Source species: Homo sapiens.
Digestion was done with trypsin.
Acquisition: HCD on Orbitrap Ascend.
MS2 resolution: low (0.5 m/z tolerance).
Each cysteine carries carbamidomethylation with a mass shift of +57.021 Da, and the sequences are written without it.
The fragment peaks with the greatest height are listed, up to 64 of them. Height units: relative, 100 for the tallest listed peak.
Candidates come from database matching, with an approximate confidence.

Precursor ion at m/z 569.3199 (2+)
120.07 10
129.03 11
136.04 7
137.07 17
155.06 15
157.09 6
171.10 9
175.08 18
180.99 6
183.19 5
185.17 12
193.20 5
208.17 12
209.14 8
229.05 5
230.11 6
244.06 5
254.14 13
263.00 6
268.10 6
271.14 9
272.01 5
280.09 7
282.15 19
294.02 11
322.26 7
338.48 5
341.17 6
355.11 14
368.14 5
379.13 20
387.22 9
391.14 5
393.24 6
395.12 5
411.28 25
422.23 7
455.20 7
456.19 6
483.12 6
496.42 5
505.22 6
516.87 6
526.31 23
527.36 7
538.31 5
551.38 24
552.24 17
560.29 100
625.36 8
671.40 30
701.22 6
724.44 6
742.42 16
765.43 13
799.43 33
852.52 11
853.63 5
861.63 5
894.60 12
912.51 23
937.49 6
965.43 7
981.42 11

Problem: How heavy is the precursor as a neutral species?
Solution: It comes to 1136.625 Da, via (m/z − 1.00728) × 2.

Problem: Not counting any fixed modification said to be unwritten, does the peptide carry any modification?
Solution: Yes. To be listed: a heavy SILAC label on K12.

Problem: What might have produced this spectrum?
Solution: QPLGATSGASLK(+8.01)
Match confidence: almost certain

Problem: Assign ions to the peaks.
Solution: {"precursor-H2O^2+": 560.29, "y9": 799.43, "y7": 671.40, "y10": 912.51, "b4-NH3": 379.13, "y1-H2O": 137.07, "y8": 742.42, "y1": 155.06, "y3": 355.11, "b9-H2O": 765.43, "y10-H2O": 894.60, "b2-H2O": 208.17, "b3-NH3": 322.26, "b11-H2O": 965.43, "y8-H2O": 724.44, "y2": 268.10, "a4": 368.14}

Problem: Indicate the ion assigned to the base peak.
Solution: The ion observed at m/z 560.29 is precursor-H2O^2+. It represents the whole peptide after loss of water.

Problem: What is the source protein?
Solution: Nuclear receptor coactivator 5 (NCOA5, Q9HCD5), residues 389 to 400.

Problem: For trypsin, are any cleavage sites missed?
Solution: No missed sites.